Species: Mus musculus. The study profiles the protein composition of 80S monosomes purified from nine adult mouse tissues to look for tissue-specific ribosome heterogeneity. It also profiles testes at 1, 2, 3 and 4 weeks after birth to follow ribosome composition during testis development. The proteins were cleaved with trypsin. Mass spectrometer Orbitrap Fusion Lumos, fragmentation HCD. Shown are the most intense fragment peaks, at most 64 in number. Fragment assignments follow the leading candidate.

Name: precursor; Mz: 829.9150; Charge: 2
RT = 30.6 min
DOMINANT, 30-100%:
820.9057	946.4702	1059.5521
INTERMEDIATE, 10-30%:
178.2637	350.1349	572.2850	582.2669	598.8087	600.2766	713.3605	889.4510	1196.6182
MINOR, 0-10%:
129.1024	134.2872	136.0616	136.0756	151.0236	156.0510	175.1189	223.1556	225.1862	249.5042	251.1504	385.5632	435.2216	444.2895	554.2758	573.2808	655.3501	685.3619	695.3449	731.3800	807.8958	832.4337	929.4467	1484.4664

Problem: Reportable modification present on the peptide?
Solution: Nope.

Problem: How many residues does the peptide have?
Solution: 15 residues long.

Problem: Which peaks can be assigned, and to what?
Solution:
y_1+ +R	175.1189
y_6+	731.3800
y_7+ +T	832.4337
y_8+ +G	889.4510
y_9+ +G	946.4702
y_10+ +I	1059.5521
y_11+ +H	1196.6182
y_11++	598.8087
y_12++ +L	655.3501
b_3+ +EGY	350.1349
b_5+ +LH	600.2766
b_6+ +I	713.3605
y_9-NH3+	929.4467
b_5-H2O+	582.2669
b_6-H2O+	695.3449
a_5+	572.2850
a_6+	685.3619
precursor-H2O++	820.9057
int. LH-CO	223.1556
int. LH	251.1504
imm Y	136.0756

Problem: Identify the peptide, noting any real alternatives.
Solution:
1) EGYLHIGGTTQQAQR, 99%

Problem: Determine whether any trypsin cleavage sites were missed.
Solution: None present.

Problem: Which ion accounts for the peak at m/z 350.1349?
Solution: m/z 350.1349: b_3+, the first 3 residues (EGY), charge 1+.

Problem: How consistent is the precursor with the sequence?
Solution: The mass error is -1.1 ppm, as the calculated m/z is 829.9159.

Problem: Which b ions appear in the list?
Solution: b3, b5 and b6.